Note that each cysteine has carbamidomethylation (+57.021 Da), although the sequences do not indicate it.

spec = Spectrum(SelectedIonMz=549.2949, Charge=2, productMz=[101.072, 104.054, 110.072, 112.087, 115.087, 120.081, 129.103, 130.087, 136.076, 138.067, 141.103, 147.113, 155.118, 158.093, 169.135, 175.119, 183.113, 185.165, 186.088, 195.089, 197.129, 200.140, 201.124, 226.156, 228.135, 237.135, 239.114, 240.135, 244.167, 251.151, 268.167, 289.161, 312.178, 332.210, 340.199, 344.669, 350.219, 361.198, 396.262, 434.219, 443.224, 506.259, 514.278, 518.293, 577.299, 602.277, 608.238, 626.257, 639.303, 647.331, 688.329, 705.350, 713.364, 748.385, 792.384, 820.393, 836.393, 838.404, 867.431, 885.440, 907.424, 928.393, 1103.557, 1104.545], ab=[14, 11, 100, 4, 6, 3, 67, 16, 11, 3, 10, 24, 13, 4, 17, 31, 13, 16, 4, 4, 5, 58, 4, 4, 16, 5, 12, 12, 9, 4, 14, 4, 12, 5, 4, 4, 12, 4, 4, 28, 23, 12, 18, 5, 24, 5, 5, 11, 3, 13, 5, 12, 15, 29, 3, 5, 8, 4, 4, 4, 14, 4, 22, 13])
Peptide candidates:
#1 LVHTEGSNIK (confidence 90%)
Protein: DNA-directed RNA polymerase subunit (NCU01638, F5HFM2)
Observed mass: 1096.575 Da
Order not fixed by the main ion series: L1-V2, G6-N8
Peak annotations: 110.072 -> imm(H), 129.103 -> y1-H2O, 130.087 -> y1-NH3, 147.113 -> y1, 185.165 -> a2, 332.210 -> b3-H2O, 350.219 -> b3, 434.219 -> y8-H2O²⁺, 443.224 -> y8²⁺, 518.293 -> y5, 647.331 -> y6, 748.385 -> y7, 820.393 -> b8-H2O, 838.404 -> b8, 867.431 -> y8-H2O, 885.440 -> y8

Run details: In terms of species, the sample is from Neurospora crassa. Cleavage enzyme: trypsin. Data acquired on Q Exactive.